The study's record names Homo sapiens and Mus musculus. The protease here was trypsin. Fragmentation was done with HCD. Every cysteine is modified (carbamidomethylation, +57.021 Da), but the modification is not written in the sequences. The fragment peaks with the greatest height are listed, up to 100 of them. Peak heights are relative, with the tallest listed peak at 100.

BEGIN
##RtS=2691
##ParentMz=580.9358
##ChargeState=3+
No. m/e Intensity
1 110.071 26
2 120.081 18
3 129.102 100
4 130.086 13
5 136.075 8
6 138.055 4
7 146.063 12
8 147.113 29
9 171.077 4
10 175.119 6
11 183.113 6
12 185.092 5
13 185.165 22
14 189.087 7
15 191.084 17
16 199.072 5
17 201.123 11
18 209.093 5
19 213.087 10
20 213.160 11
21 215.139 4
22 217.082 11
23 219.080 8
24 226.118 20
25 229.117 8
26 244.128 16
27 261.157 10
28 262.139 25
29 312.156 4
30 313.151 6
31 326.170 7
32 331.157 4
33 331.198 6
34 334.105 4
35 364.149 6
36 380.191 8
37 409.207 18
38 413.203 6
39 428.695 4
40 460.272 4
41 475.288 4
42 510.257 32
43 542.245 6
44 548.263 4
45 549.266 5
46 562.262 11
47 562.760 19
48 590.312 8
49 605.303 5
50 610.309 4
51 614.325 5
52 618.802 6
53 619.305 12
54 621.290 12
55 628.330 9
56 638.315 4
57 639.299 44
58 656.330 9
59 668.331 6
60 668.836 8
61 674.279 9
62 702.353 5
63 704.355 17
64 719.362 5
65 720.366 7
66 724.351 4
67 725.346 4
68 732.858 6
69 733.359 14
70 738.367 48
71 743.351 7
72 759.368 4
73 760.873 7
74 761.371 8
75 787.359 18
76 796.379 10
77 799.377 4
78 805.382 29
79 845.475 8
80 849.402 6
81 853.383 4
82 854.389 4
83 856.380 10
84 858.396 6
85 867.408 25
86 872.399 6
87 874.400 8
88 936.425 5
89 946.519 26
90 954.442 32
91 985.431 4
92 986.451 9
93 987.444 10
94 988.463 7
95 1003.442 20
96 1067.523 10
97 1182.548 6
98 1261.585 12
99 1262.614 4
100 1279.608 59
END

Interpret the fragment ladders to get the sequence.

For precursor m/z 580.9358 and charge 3+: neutral mass 1739.786 Da.

y series read C-terminus first; origin at water plus a proton (19.018):
y1 147.113: +128.095 = K
y2 262.139: +115.026 = D
y3 409.207: +147.068 = F
y4 510.257: +101.050 = T
y5 639.299: +129.042 = E
y6 738.367: +99.068 = V
y7 867.408: +129.041 = E
y8 954.442: +87.034 = S
y9 1067.523: +113.081 = L/I
y10 1182.548: +115.025 = D
y11 1279.608: +97.060 = P
End of the y ladder to MH+: 461.18 = an open gap

b series read N-terminus first; origin at a proton (1.007):
b2 219.080: +218.073 = a gap that may be A + M(+15.99), or M + S (this step gives no order)
b3 334.105: +115.025 = D
b? 674.279: +340.174 = an open gap
b? 787.359: +113.080 = L/I
b? 874.400: +87.041 = S
b? 1003.442: +129.042 = E

b 334.105 plus y 1279.608 differs from the neutral mass plus two protons by 128.09 = K

The steps fix [218.073 Da]DKPDLSEVETFDK, where a mass stands for residues that they leave open. I and L are not distinguished.

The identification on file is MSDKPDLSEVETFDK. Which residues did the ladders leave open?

Gap 218.073 -> MS (218.073)
The whole peptide comes to 1739.792 Da, against 1739.786 measured.

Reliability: confident
Fragment ions:
120.081  imm F
129.102  y1-H2O
130.086  y1-NH3
147.113  y1
183.113  internal-LS-H2O
185.092  internal-PD-CO
189.087  internal-SE-CO
191.084  a2
199.072  internal-SE-H2O
201.123  internal-LS
213.087  internal-PD
217.082  internal-SE
219.080  b2
229.117  internal-DL
244.128  y2-H2O
262.139  y2
326.170  internal-PDL
334.105  b3
364.149  internal-TFD
409.207  y3
413.203  internal-PDLS
428.695  b8-H2O^2
510.257  y4
542.245  internal-PDLSE
621.290  y5-H2O
639.299  y5
674.279  b6
704.355  y12^2
720.366  y6-H2O
738.367  y6
759.368  a7
787.359  b7
796.379  y14-H2O^2
805.382  y14^2
849.402  y7-H2O
856.380  b8-H2O
867.408  y7
874.400  b8
936.425  y8-H2O
954.442  y8
985.431  b9-H2O
1003.442  b9
1067.523  y9
1182.548  y10
1261.585  y11-H2O
1279.608  y11